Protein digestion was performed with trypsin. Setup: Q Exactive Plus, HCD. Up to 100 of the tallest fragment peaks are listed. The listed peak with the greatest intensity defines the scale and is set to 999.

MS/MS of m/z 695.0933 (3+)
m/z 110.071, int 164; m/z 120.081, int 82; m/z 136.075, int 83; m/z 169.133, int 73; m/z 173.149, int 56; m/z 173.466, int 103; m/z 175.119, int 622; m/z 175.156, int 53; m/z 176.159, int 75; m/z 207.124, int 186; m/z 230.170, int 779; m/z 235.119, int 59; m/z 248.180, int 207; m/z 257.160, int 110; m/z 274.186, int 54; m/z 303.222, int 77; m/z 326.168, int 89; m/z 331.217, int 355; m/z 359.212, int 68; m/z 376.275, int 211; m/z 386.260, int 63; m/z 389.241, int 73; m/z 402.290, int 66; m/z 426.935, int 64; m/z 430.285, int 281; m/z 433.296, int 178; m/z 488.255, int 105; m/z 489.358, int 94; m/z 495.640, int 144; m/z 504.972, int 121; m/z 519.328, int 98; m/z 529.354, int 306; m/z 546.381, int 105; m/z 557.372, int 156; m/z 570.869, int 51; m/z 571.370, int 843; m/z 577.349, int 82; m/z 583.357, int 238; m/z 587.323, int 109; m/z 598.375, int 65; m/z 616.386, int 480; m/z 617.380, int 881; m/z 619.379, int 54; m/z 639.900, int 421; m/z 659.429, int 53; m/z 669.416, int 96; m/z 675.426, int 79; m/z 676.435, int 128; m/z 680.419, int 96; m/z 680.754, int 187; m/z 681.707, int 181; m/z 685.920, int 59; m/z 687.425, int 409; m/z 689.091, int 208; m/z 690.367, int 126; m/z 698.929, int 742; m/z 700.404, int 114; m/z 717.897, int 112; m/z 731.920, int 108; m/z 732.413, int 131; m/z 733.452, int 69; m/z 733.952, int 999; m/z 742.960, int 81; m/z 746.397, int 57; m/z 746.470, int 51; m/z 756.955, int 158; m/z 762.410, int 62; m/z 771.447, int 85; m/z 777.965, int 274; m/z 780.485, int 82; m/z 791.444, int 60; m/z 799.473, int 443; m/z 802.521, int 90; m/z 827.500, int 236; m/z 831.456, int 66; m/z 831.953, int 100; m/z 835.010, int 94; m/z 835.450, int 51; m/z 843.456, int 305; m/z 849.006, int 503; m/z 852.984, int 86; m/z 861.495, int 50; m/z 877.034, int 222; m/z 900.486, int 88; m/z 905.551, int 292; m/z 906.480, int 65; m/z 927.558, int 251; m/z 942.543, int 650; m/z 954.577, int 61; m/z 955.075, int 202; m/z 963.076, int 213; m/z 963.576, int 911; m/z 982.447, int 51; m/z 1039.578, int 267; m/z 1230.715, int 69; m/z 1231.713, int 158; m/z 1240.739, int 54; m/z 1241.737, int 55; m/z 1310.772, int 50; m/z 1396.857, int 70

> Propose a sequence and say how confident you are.
(tmt)-TVVSAPK(tmt)PIDMVIVR
Reliability: 99%

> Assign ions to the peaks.
175.119 y1; 230.170 whole tag; 257.160 y2-NH3; 274.186 y2; 303.222 a1; 326.168 int. PID; 331.217 b1; 402.290 a2; 430.285 b2; 529.354 b3; 571.370 b7^2; 598.375 b4-H2O; 616.386 b4; 617.380 y5; 659.429 a5; 669.416 b5-H2O; 676.435 b9^2; 687.425 b5; 689.091 precursor-H2O^3; 698.929 y10^2; 732.413 y6; 733.952 b10^2; 777.965 y12^2; 780.485 int. PK(tmt)PID; 799.473 b11^2; 827.500 y13^2; 849.006 b12^2; 877.034 y14^2; 905.551 b13^2; 942.543 y8; 955.075 b14^2; 1396.857 y10

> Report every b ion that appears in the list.
b1, b2, b3, b4, b5, b7, b9, b10, b11, b12, b13 and b14.

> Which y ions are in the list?
y1, y2, y5, y6, y8, y10, y12, y13 and y14.

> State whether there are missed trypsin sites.
No missed cleavages.

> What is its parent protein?
homoisocitrate dehydrogenase (CTHT_0055150, G0SBX6, Chaetomium thermophilum), residues 111 to 125.